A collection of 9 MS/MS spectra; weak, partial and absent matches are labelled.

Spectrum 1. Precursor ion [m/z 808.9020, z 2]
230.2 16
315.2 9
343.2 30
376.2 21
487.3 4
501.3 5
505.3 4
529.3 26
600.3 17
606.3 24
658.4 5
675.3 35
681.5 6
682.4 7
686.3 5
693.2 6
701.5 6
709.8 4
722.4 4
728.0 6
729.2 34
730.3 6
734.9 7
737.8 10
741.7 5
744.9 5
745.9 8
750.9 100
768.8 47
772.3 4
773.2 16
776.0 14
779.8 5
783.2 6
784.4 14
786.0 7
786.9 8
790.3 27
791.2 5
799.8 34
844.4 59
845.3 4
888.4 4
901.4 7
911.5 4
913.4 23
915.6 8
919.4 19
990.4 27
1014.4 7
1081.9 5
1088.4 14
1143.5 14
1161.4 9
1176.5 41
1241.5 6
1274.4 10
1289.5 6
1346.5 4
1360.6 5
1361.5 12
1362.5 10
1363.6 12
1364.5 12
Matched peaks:
* 844.4 = b5+
* 1176.5 = y8-H3PO4+
* 675.3 = y4-H3PO4+
* 799.8 = prec-H2O++
* 729.2 = b4+
* 343.2 = b1+
* 990.4 = y7-H3PO4+
* 790.3 = y5-H3PO4+
* 529.3 = b2+
* 606.3 = y3+
* 913.4 = b6-H3PO4+
* 376.2 = y1+
* 919.4 = y6-H3PO4+
* 600.3 = b3+
* 773.2 = y4+
* 1143.5 = b8-H3PO4+
* 1088.4 = y7+
* 1274.4 = y8+
* 315.2 = a1+
* 1014.4 = b7-H3PO4+
* 1241.5 = b8+
* 730.3 = b4+ M+1
* 501.3 = a2+
* 791.2 = y5-H3PO4+ M+1
* 505.3 = y2+
* 845.3 = b5+ M+1
* 487.3 = y2-H2O+
* 888.4 = y5+
Peptide: [TMT6plex]-LWAEDS[Phospho]TEK[TMT6plex]
Confidence in the match: favoured
Close rivals: [TMT6plex]-LWAEDST[Phospho]EK[TMT6plex] - outside chance
Same sequence; the site is what is uncertain.
Species: Homo sapiens

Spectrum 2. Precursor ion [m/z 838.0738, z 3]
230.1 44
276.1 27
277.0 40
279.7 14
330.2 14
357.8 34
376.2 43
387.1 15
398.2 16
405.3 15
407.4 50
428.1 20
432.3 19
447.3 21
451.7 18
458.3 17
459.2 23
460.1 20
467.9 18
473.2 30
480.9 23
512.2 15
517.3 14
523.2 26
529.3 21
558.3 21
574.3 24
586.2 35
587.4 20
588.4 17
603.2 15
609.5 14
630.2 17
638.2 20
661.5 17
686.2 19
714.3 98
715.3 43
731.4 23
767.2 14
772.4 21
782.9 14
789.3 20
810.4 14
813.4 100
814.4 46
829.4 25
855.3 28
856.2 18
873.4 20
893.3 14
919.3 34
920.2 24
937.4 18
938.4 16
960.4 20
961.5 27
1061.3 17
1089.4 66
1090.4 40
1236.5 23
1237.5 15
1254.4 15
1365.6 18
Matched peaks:
* 813.4 = b5+
* 714.3 = b4+
* 1089.4 = b7+
* 407.4 = b5++
* 814.4 = b5+ M+1
* 376.2 = y1+
* 715.3 = b4+ M+1
* 1090.4 = b7+ M+1
* 586.2 = b3+
* 357.8 = b4++
* 473.2 = b2+
* 523.2 = y2+
* 1236.5 = b8+
* 558.3 = a3+
* 638.2 = y3+
* 960.4 = b6+
* 873.4 = b12++
* 937.4 = y6-H3PO4+
* 1237.5 = b8+ M+1
* 767.2 = y4+
Peptide: [TMT6plex]-ENIQVFEFQLTS[Phospho]EDM[Oxidation]K[TMT6plex]
Confidence in the match: favoured
Close rivals: [TMT6plex]-ENIQVFEFQLT[Phospho]SEDM[Oxidation]K[TMT6plex] - outside chance
Same sequence; the site is what is uncertain.
Species: Homo sapiens

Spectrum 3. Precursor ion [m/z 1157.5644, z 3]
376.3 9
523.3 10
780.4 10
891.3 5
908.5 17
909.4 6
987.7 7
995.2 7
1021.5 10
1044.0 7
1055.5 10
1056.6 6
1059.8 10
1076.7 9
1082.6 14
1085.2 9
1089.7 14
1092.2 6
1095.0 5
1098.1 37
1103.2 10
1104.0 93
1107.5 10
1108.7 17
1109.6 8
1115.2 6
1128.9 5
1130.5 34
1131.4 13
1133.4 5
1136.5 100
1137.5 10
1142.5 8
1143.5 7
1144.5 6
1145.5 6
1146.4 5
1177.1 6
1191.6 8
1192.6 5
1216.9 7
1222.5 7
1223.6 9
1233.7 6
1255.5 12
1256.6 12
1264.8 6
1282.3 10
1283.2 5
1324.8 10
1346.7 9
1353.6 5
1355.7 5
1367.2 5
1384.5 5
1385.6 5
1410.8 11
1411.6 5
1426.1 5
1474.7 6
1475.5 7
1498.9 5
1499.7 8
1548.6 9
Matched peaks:
* 1108.7 = b16++
* 908.5 = y5+
* 1255.5 = y8+
* 1256.6 = y8+ M+1
* 1410.8 = b21++
* 1282.3 = b19++
* 523.3 = y2+
* 1021.5 = y6+
* 1059.8 = b16-H3PO4++
* 1107.5 = y16-NH3++ or y16-H2O++
* 1103.2 = b17-H3PO4++
* 780.4 = y4+
* 1548.6 = b23++
* 376.3 = y1+
* 1223.6 = b8-NH3+
* 1044.0 = b15++
* 995.2 = b15-H3PO4++
* 1222.5 = b8-H2O+
* 909.4 = y5+ M+1
* 1474.7 = b22++
* 1384.5 = y9+
* 1385.6 = y9+ M+1
Peptide: [TMT6plex]-RVSM[Oxidation]ILQS[Phospho]PAFC[Carbamidomethyl]EELESM[Oxidation]IQEQFK[TMT6plex]
Confidence in the match: probable
Close rivals: [TMT6plex]-RVS[Phospho]M[Oxidation]ILQSPAFC[Carbamidomethyl]EELESM[Oxidation]IQEQFK[TMT6plex] - outside chance
Same sequence; the site is what is uncertain.
Monoisotopic mass: 3469.6738 Da
Precursor error: -0.7 ppm
Backbone bonds with an ion: 8 of 23
Species: Homo sapiens
Order taken from the database: R1-L15, S17-M18

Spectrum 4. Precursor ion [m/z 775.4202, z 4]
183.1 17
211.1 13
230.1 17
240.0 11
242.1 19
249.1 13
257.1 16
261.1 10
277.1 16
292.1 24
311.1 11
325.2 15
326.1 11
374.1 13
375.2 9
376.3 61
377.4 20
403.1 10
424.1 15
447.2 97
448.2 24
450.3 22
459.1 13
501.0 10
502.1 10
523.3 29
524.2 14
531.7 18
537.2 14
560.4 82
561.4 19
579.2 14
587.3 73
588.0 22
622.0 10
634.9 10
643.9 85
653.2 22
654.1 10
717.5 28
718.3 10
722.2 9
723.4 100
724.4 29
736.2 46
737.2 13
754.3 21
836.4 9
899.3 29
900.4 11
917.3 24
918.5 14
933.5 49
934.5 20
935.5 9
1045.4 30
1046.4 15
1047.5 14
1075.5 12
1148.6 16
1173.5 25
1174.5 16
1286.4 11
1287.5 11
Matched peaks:
* 723.4 = y4+
* 447.2 = y2+
* 643.9 = b8++
* 560.4 = y3+
* 587.3 = b7++
* 376.3 = y1+
* 933.5 = y6+
* 736.2 = b4-H2O+
* 1045.4 = b6+
* 899.3 = b5-H2O+
* 724.4 = y4+ M+1
* 1173.5 = b7+
* 917.3 = b5+
* 448.2 = y2+ M+1
* 653.2 = b3+
* 754.3 = b4+
* 934.5 = y6+ M+1
* 377.4 = y1+ M+1
* 561.4 = y3+ M+1
* 1174.5 = b7+ M+1
* 1148.6 = y8+
* 1046.4 = b6+ M+1
* 918.5 = b5+ M+1
* 737.2 = b4-H2O+ M+1
* 1075.5 = b7-H3PO4+
* 1287.5 = b8+ M+1
* 900.4 = b5-H2O+ M+1
* 1286.4 = b8+
* 654.1 = b3+ M+1
* 836.4 = y5+
Peptide: [TMT6plex]-T[Phospho]LETYQQLFYLLQTNPLYLAK[TMT6plex]
Confidence in the match: probable
Monoisotopic mass: 3097.6547 Da
Precursor error: -1.0 ppm
Backbone bonds with an ion: 13 of 20
Species: Homo sapiens
Order taken from the database: T1-E3, F9-Q13, T14-N15

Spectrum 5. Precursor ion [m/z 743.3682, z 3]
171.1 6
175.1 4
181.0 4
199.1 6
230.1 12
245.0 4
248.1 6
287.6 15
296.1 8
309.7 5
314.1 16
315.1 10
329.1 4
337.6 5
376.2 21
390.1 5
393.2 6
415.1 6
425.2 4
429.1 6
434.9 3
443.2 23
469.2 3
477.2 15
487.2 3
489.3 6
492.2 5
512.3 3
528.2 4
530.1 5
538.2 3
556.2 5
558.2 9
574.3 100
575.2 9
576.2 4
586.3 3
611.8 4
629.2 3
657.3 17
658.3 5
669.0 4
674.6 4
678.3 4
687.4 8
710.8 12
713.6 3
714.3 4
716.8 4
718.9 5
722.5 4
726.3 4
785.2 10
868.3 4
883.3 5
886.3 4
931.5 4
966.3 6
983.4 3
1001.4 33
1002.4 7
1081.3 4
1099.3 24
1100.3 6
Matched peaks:
* 574.3 = y3+
* 1001.4 = b7-H3PO4+
* 1099.3 = b7+
* 376.2 = y1+
* 657.3 = b4-H3PO4+
* 287.6 = y3++
* 477.2 = y2+
* 710.8 = prec-H3PO4+++
* 785.2 = b5-H3PO4+
* 558.2 = b3-H3PO4+
* 575.2 = y3+ M+1
* 687.4 = y4+
* 1002.4 = b7-H3PO4+ M+1
* 489.3 = b2+
* 1100.3 = b7+ M+1
* 658.3 = b4-H3PO4+ M+1
* 883.3 = b5+
* 390.1 = b1+
* 886.3 = b6-H3PO4+
* 931.5 = y6+
Peptide: [TMT6plex]-C[Carbamidomethyl]VS[Phospho]VQTDPTDEIPTK[TMT6plex]
Confidence in the match: secure
Monoisotopic mass: 2227.0849 Da
Precursor error: -1.0 ppm
Backbone bonds with an ion: 9 of 14
Species: Homo sapiens
Order taken from the database: S3-Q5, T6-D7, P8-T9, D10-E11

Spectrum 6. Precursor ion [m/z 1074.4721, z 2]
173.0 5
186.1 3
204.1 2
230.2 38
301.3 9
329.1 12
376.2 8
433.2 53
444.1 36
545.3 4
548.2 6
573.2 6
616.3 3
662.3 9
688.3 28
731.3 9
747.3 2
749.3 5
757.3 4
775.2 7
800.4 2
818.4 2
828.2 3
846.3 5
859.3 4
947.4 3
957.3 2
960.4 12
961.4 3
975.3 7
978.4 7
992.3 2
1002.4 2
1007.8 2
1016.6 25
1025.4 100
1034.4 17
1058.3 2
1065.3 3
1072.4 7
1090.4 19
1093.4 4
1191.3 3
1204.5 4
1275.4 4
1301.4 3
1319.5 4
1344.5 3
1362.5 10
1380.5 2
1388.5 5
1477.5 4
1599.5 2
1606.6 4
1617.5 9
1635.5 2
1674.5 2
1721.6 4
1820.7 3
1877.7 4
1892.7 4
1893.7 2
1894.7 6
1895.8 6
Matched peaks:
* 1025.4 = prec-H3PO4++
* 433.2 = y2+
* 444.1 = b2+
* 688.3 = b4+
* 1090.4 = b8+
* 960.4 = y7-H3PO4+
* 329.1 = b1+
* 1362.5 = y11-H3PO4+
* 1617.5 = b13-H3PO4+
* 301.3 = a1+
* 662.3 = y4+
* 731.3 = y5-H3PO4+
* 376.2 = y1+
* 1072.4 = b8-H2O+
* 975.3 = b7+
* 775.2 = b5+
* 548.2 = y3+
* 573.2 = b3+
* 846.3 = b6+
* 1388.5 = b11-H3PO4+
* 1606.6 = y13-H3PO4+
* 545.3 = a3+
* 1721.6 = y14-H3PO4+
* 757.3 = b5-H2O+
* 1275.4 = y10-H3PO4+
* 1204.5 = y9-H3PO4+
* 1477.5 = y12-H3PO4+
* 859.3 = y6-H3PO4+
* 1319.5 = b10+
* 947.4 = a7+
* 1191.3 = b9+
* 961.4 = y7-H3PO4+ M+1
* 828.2 = b6-H2O+
* 1065.3 = prec-H2O++
* 818.4 = a6+
* 1058.3 = y7+
* 1674.5 = b14-H3PO4+
* 747.3 = a5+
* 957.3 = y6+
Peptide: [TMT6plex]-VDEDSAEDTQS[Phospho]NDGK[TMT6plex]
Confidence in the match: probable
Close rivals: [TMT6plex]-VDEDSAEDT[Phospho]QSNDGK[TMT6plex] - outside chance
Same sequence; the site is what is uncertain.
Monoisotopic mass: 2146.9309 Da
Precursor error: -0.6 ppm
Backbone bonds with an ion: 14 of 14
Species: Homo sapiens
Order taken from the database: none

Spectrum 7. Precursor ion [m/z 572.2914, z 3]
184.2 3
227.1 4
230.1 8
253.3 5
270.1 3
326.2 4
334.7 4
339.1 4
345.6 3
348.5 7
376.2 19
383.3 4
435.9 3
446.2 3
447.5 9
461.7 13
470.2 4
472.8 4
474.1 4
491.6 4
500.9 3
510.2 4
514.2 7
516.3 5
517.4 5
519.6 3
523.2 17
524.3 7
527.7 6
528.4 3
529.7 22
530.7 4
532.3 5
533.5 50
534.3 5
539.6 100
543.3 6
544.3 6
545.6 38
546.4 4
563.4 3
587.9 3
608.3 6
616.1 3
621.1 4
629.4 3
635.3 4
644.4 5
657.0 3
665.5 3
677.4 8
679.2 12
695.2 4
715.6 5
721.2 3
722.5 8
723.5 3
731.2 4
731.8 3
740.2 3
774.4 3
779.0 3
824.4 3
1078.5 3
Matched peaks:
* 539.6 = y2+
* 533.5 = b2+
* 376.2 = y1+
* 665.5 = y8++
Peptide: [TMT6plex]-RFYPESS[Phospho]YK[TMT6plex]
Confidence in the match: uncertain
Close rivals: [TMT6plex]-RFYPES[Phospho]SYK[TMT6plex] - uncertain
Same sequence; the site is what is uncertain.
Species: Homo sapiens

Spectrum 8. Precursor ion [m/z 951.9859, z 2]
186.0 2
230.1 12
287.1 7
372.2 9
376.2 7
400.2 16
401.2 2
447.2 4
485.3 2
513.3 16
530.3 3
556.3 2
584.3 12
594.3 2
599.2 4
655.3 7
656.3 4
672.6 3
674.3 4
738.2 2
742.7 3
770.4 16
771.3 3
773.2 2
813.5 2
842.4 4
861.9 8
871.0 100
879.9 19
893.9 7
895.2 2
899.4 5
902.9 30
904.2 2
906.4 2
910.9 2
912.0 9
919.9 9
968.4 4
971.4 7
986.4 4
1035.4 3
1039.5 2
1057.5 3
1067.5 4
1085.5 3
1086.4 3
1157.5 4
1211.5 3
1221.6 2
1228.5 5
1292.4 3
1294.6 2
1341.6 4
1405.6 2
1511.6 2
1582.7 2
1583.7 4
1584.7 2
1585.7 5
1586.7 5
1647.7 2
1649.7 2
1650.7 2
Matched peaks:
* 902.9 = prec-H3PO4++
* 770.4 = b6+
* 400.2 = b2+
* 513.3 = b3+
* 584.3 = b4+
* 372.2 = a2+
* 287.1 = b1+
* 376.2 = y1+
* 655.3 = b5+
* 899.4 = b7+
* 968.4 = b8-H2O+
* 447.2 = y2+
* 656.3 = b5+ M+1
* 1067.5 = b9-H2O+
* 1035.4 = y8-H3PO4+
* 1085.5 = b9+
* 1211.5 = b11-H3PO4+
* 771.3 = b6+ M+1
* 1057.5 = a9+
* 485.3 = a3+
* 1405.6 = y12-H3PO4+
* 594.3 = y3+
* 1221.6 = y10-H3PO4+
* 401.2 = b2+ M+1
* 556.3 = a4+
* 906.4 = y7-H3PO4+
Peptide: [TMT6plex]-GILAADESVGS[Phospho]M[Oxidation]AK[TMT6plex]
Confidence in the match: uncertain
Close rivals: [TMT6plex]-GILAADES[Phospho]VGSM[Oxidation]AK[TMT6plex] - outside chance
Same sequence; the site is what is uncertain.
Species: Homo sapiens

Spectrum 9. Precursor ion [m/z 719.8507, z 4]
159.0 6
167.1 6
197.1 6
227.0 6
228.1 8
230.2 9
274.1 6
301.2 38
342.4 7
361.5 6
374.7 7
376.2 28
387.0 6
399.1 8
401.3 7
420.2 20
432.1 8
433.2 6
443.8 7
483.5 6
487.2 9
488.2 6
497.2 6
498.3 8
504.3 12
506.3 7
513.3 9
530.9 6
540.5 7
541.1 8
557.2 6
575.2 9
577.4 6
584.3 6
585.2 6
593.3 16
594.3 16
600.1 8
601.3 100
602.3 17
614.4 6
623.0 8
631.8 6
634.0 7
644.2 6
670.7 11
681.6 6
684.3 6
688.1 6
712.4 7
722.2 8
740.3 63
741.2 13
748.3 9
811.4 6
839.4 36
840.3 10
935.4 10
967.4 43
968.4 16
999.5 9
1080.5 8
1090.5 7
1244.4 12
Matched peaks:
* 601.3 = y3+
* 740.3 = b4+
* 967.4 = b6+
* 301.2 = y3++
* 839.4 = b5+
* 376.2 = y1+
* 420.2 = b5++
* 602.3 = y3+ M+1
* 593.3 = b3+
* 968.4 = b6+ M+1
* 741.2 = b4+ M+1
* 504.3 = y2+
* 840.3 = b5+ M+1
* 999.5 = b16-H2O++
* 748.3 = y4+
* 575.2 = b3-H2O+
* 487.2 = y2-NH3+
* 1080.5 = b7+
* 722.2 = b4-H2O+
* 506.3 = b2+
* 374.7 = y4++
* 631.8 = y10-H3PO4++
* 811.4 = a5+
Peptide: [TMT6plex]-EFSFVQLSDAYS[Phospho]TGSSLM[Oxidation]PQK[TMT6plex]
Confidence in the match: outside chance
Close rivals: [TMT6plex]-EFSFVQLSDAYSTGS[Phospho]SLM[Oxidation]PQK[TMT6plex] - outside chance; [TMT6plex]-EFSFVQLSDAYSTGSS[Phospho]LM[Oxidation]PQK[TMT6plex] - outside chance; [TMT6plex]-EFSFVQLSDAYST[Phospho]GSSLM[Oxidation]PQK[TMT6plex] - outside chance
Same sequence; the site is what is uncertain.
Species: Homo sapiens

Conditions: This one is from Homo sapiens. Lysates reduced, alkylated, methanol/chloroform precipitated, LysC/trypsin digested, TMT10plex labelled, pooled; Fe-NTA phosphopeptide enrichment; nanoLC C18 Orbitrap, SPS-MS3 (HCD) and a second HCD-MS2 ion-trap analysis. Instrument: Orbitrap Fusion. Fragment m/z values are accurate only to about 0.5.